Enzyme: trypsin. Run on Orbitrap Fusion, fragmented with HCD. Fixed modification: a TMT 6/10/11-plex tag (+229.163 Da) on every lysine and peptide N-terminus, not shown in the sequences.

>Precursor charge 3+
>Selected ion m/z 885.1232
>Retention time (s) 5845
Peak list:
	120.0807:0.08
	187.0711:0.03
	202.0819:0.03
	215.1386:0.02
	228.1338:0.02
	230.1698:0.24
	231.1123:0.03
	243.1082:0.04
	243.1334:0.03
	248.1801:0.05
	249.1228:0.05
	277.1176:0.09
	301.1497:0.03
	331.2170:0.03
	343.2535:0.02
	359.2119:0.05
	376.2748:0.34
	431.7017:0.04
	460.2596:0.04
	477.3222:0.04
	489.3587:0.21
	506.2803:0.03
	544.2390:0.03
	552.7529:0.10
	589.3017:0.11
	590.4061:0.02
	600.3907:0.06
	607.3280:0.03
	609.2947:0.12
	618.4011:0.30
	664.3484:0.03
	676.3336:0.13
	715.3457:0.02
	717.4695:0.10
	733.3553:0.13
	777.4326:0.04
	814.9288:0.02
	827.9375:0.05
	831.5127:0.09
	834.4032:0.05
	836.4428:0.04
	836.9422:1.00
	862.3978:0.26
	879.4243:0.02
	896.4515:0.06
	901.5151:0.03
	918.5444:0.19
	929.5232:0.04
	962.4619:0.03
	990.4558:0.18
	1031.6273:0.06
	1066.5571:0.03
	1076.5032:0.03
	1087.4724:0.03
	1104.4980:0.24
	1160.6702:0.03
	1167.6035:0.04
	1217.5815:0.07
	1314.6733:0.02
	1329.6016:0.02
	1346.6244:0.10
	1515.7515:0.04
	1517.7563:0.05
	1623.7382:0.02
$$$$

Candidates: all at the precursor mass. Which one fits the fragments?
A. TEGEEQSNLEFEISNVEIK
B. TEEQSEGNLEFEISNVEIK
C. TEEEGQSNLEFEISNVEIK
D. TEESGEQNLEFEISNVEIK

TEESGEQNLEFEISNVEIK (D).

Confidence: confident
Explained peaks: 376.2748: y1+ | 489.3587: y2+ | 618.4011: y3+ | 717.4695: y4+ | 831.5127: y5+ | 918.5444: y6+ | 1031.6273: y7+ | 1160.6702: y8+ | 331.2170: b1+ | 460.2596: b2+ | 589.3017: b3+ | 676.3336: b4+ | 733.3553: b5+ | 862.3978: b6+ | 990.4558: b7+ | 1104.4980: b8+ | 1217.5815: b9+ | 1346.6244: b10+ | 600.3907: y3-H2O+ | 901.5151: y6-NH3+ | 715.3457: b5-H2O+ | 1087.4724: b8-NH3+ | 1329.6016: b10-NH3+ | 834.4032: a6+ | 962.4619: a7+ | 1076.5032: a8+ | 187.0711: GE internal | 202.0819: SN internal | 215.1386: LE-CO internal | 228.1338: NL internal | 243.1082: QN internal | 243.1334: LE internal | 249.1228: EF-CO internal | 277.1176: EF internal | 301.1497: SNV internal | 120.0807: imm(F) | 230.1698: cleaved tag